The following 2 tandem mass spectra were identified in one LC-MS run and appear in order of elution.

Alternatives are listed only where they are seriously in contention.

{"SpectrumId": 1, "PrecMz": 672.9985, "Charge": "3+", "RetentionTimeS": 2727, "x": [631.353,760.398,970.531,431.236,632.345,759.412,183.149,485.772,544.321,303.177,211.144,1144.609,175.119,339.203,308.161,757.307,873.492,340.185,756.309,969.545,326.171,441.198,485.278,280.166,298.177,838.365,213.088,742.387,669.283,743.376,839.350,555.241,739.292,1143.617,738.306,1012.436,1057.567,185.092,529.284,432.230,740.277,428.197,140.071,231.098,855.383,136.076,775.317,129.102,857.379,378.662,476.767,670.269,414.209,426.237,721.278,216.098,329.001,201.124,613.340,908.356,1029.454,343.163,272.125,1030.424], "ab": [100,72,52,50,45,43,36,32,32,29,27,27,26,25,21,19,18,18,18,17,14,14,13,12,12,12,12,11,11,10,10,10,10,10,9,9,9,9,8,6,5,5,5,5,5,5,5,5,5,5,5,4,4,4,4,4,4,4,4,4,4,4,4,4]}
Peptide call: ETIDNNSVSSPLQ[+0.9840]SLQQR - confident
PTMs: deamidation on Q13
Intensity explained: 72%
Fragment matches: 175.119 -> y1, 303.177 -> y2, 431.236 -> y3, 544.321 -> y4, 631.353 -> y5, 760.398 -> y6, 873.492 -> y7, 970.531 -> y8, 485.772 -> y8^2+, 1057.567 -> y9, 529.284 -> y9^2+, 1144.609 -> y10, 231.098 -> b2, 414.209 -> y3-NH3, 613.340 -> y5-H2O, 742.387 -> y6-H2O, 743.376 -> y6-NH3, 476.767 -> y8-H2O^2+, 213.088 -> b2-H2O, 326.171 -> b3-H2O, 441.198 -> b4-H2O, 555.241 -> b5-H2O, 669.283 -> b6-H2O, 670.269 -> b6-NH3, 756.309 -> b7-H2O, 757.307 -> b7-NH3, 855.383 -> b8-H2O, 1029.454 -> b10-H2O, 1030.424 -> b10-NH3, 183.149 -> internal PL-CO, 185.092 -> internal SP, 201.124 -> internal SL, 211.144 -> internal PL, 272.125 -> internal SSP, 280.166 -> internal SPL-H2O, 298.177 -> internal SPL, 340.185 -> internal PLQ[+0.9840], 343.163 -> internal IDN

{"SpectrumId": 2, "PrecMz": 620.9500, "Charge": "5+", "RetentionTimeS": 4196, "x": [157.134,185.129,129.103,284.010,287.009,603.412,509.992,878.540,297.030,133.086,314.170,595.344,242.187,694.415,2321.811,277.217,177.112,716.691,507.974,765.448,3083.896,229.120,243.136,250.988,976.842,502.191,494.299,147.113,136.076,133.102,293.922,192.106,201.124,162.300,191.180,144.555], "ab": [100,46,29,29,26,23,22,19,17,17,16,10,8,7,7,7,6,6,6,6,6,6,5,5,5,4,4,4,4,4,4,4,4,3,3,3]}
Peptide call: ALEVIKPAHILQEKEEQHQLAVTAYLK isolated at M+1 - probable
PTMs: none
Intensity explained: 57%
Fragment matches: 147.113 -> y1, 494.299 -> y4, 595.344 -> y5, 694.415 -> y6, 765.448 -> y7, 878.540 -> y8, 185.129 -> b2, 314.170 -> b3, 129.103 -> y1-H2O, 242.187 -> y2-H2O, 157.134 -> a2, 201.124 -> internal VT, 229.120 -> internal EV, 243.136 -> internal LE, 136.076 -> imm(Y)

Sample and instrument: Sampled organism(s): Homo sapiens. Proteins were proteolysed with trypsin. Ion dissociation was performed by HCD.